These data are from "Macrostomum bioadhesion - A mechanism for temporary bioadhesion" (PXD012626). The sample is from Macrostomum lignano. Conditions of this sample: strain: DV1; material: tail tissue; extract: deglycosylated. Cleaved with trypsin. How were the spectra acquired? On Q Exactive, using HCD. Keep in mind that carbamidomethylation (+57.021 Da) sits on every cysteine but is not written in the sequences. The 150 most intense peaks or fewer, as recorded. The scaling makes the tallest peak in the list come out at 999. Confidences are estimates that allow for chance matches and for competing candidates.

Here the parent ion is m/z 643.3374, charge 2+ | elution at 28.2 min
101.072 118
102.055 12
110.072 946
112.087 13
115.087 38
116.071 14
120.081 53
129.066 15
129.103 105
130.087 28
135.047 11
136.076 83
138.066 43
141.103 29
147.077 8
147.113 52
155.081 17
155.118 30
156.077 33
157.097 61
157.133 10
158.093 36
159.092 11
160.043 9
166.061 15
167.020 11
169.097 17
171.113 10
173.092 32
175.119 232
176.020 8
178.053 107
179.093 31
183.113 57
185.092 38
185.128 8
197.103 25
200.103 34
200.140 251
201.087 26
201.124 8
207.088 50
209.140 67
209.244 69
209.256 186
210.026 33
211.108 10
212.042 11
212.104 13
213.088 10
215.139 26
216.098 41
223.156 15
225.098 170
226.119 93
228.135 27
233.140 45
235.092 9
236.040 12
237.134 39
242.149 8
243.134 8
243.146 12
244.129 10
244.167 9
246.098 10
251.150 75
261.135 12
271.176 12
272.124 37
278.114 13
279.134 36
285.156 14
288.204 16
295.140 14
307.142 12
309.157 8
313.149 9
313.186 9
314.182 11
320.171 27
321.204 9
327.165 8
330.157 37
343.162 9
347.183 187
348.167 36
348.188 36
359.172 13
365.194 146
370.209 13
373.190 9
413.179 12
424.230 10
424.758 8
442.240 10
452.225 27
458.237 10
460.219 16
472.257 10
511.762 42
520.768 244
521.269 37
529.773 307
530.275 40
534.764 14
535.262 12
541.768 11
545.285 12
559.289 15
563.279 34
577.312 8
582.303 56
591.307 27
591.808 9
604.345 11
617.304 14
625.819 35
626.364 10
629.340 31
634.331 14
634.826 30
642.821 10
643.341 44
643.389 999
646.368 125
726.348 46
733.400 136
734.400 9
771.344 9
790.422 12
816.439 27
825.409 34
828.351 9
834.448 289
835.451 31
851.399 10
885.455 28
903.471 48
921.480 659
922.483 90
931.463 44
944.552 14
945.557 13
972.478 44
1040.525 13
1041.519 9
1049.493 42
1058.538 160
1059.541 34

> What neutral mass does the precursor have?
That works out to 1284.660 Da: (m/z − 1.00728) × 2.

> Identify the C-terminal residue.
That is arginine (R).

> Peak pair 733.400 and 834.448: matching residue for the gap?
The interval measures 101.048 and matches threonine (T), residue mass 101.048.

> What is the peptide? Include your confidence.
NLHSTSPNFIR - firm

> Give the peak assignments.
110.072 is imm. H, 112.087 is imm. R-NH3, 120.081 is imm. F, 157.097 is internal SP-CO, 158.093 is y_1-NH3, 175.119 is y_1, 185.092 is internal SP, 197.103 is internal HS-CO, 200.140 is a_2, 207.088 is internal HS-H2O, 211.108 is b_2-NH3, 212.104 is internal PN, 223.156 is internal LH-CO, 225.098 is internal HS, 228.135 is b_2, 251.150 is internal LH, 271.176 is y_2-NH3, 288.204 is y_2, 347.183 is b_3-H2O, 348.167 is b_3-NH3, 348.188 is b_3-H2O isotope, 359.172 is internal PNF, 365.194 is b_3, 413.179 is internal HSTS, 424.230 is a_4, 452.225 is b_4, 472.257 is internal PNFI, 520.768 is y_9-H2O++, 521.269 is y_9-H2O++ isotope, 529.773 is y_9++, 530.275 is y_9++ isotope, 577.312 is y_10-H2O++, 629.340 is y_5-NH3, 634.331 is p-H2O++, 634.826 is p-NH3++, 643.341 is p++, 646.368 is y_5, 733.400 is y_6, 734.400 is y_6 isotope, 816.439 is y_7-H2O, 834.448 is y_7, 835.451 is y_7 isotope, 851.399 is b_8, 903.471 is y_8-H2O, 921.480 is y_8, 922.483 is y_8 isotope, 1040.525 is y_9-H2O, 1058.538 is y_9, 1059.541 is y_9 isotope

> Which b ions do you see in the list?
b2, b3, b4 and b8.

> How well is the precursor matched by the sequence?
+2.1 ppm, based on a calculated m/z of 643.3360.

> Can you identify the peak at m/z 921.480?
m/z 921.480 is assigned as y_8, that is, the last 8 residues (STSPNFIR), charge 1+.